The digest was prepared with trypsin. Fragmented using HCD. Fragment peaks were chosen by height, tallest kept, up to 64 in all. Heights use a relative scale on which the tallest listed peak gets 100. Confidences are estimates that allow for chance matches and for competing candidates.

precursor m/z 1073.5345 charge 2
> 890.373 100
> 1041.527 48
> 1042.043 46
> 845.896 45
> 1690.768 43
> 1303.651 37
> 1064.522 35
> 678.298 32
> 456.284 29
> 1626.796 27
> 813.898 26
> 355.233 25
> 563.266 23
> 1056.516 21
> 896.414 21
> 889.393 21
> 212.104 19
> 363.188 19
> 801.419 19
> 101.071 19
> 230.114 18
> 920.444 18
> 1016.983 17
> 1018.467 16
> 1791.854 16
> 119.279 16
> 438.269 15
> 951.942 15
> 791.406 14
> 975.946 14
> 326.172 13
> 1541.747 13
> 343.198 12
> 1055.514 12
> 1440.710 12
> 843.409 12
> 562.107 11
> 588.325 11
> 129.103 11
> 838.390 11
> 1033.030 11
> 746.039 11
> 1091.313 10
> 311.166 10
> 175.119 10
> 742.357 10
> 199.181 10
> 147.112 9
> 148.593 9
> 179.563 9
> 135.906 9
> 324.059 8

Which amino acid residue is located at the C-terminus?
Lysine (K)

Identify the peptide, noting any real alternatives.
LLQTPIDM[Oxidation]SLKPN[Deamidated]DAESEK - 98%

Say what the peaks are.
y8 890.37
p-CH4SO 2+ 1041.53
y15 2+ 845.90
y15 1690.77
p-H2O 2+ 1064.52
y6 678.30
b4 456.28
y15-CH4SO 2+ 813.90
b3 355.23
y5 563.27
y16 2+ 896.41
int(QT-H2O) 212.10
y3 363.19
immonium Q 101.07
int(QT) 230.11
y18 2+ 1016.98
y9 1018.47
y16 1791.85
b4-H2O 438.27
y17-NH3 2+ 951.94
int(PID) 326.17
int(LQT) 343.20
y1-H2O 129.10
a2 199.18
y1 147.11

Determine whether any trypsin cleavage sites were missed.
No missed cleavages.

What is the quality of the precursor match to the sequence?
Theoretical m/z 1073.5328; mass error +1.6 ppm.

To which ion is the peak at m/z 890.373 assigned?
The ion y8 accounts for m/z 890.373: the last 8 residues (PNDAESEK), charge 1+.